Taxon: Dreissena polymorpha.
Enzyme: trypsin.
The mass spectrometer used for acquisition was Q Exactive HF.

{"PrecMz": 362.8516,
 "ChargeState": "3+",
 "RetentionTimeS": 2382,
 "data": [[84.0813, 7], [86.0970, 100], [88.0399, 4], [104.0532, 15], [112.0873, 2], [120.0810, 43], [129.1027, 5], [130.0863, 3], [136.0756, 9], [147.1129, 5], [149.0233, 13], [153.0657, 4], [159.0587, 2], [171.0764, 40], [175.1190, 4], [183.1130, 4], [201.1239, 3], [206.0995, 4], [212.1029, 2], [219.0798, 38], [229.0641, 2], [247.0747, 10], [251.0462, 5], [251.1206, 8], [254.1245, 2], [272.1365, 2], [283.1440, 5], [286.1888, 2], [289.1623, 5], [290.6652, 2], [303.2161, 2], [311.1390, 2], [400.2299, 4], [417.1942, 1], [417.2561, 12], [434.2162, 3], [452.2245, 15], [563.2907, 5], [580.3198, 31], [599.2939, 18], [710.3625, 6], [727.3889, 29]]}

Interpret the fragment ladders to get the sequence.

For precursor m/z 362.8516 and charge 3+: neutral mass 1085.533 Da.

y ions, from the C-terminus, starting at water plus a proton (19.018):
y1 147.1129: +128.0951 = K
y2 303.2161: +156.1032 = R
y3 417.2561: +114.0400 = N
y4 580.3198: +163.0637 = Y
y5 727.3889: +147.0691 = F
From the final y ion to the whole peptide (MH+): 359.15 = a stretch that the mass alone does not identify

These steps get as far as <359.15>FYNRK, leaving the gaps open.

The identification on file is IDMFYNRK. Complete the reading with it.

The gap of 359.15 is IDM, calculated 359.151.
The whole peptide comes to 1085.533 Da, against 1085.533 measured.

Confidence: firm, 99%
Annotated peaks:
y1 147.11
y2 303.22
y3 417.26
y4 580.32
y4(2+) 290.67
y5 727.39
y1-H2O 129.10
y1-NH3 130.09
y2-NH3 286.19
y3-NH3 400.23
y4-NH3 563.29
y5-NH3 710.36
a2 201.12
internal DM-CO 219.08
internal DM 247.07
internal FY-CO 283.14
internal FY 311.14
internal YNR 434.22
imm K-NH3 84.08
imm L/I 86.10
imm D 88.04
imm M 104.05
imm R-NH3 112.09
imm F 120.08
imm Y 136.08